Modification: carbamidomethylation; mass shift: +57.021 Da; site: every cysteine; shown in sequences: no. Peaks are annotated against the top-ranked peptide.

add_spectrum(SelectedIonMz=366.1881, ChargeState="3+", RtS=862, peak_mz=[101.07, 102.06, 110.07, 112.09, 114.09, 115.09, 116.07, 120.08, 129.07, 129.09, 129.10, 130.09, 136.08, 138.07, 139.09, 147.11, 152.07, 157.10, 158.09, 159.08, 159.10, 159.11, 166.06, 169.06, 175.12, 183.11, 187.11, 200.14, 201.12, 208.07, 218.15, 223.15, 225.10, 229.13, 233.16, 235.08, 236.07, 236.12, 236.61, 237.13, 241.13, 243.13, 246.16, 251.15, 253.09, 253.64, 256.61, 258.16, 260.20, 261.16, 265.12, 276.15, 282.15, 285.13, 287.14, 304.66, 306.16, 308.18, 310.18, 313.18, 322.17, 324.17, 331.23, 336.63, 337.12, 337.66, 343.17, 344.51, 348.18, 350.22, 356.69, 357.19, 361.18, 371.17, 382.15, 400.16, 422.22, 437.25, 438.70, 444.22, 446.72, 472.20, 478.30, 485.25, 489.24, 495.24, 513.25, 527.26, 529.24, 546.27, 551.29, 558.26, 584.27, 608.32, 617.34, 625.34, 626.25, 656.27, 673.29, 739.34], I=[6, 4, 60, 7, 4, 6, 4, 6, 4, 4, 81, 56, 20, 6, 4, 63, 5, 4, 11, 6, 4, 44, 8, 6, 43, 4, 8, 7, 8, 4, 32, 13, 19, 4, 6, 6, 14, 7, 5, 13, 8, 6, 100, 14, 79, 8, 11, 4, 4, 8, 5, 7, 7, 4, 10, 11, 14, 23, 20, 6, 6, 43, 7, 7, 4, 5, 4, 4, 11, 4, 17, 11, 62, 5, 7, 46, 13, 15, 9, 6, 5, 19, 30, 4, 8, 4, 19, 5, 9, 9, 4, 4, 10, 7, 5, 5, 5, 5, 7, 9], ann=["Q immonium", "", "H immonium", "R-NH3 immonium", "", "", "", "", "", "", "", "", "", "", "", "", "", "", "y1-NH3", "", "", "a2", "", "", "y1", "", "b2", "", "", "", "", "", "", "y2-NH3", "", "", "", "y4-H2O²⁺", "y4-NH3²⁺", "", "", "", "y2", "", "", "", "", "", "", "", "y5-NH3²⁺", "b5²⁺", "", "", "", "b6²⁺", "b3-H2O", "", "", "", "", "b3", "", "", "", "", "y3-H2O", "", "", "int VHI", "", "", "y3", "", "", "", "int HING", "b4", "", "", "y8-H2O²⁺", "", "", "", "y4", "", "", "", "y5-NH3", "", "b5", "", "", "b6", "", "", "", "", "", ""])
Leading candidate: SVHINGQDAR [0.99]
Modified residues: none; Neutral mass: 1095.542 Da; Order not fixed by the main ion series: S1-V2

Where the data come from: The sample was obtained from Marchantia polymorpha. The sample was digested using trypsin. Instrument = Q Exactive Plus; fragmentation = HCD.